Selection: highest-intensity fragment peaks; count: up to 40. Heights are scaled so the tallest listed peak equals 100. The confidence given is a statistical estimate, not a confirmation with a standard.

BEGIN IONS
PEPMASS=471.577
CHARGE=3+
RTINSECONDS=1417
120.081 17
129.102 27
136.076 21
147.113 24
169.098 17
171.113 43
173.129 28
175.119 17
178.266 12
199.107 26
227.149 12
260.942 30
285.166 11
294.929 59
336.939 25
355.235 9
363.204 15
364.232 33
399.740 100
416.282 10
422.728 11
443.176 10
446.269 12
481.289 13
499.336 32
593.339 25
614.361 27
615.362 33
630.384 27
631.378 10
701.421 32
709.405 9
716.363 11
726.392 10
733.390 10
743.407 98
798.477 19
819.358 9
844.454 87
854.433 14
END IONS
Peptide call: (+43.01)-IKENYEFNGKK (confidence 0.25) / IK(+43.01)ENYEFNGKK (confidence 0.10)
These differ only in where the modification sits.
Observed mass: 1411.709 Da
Assigned peaks for the first candidate:
mz,ion
120.08,F immonium
129.10,a1
136.08,Y immonium
147.11,y1
199.11,b3-NH3 2+
446.27,y4
593.34,y5

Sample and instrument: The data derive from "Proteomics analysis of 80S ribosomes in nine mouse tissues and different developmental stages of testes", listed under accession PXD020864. The sample analysed here came from Mus musculus. Experimental condition: material: kidney; time: adult; extract: 80S ribosome (monosome) proteins. The proteins underwent trypsin digestion. The instrument was Orbitrap Fusion Lumos, and the fragmentation method was HCD.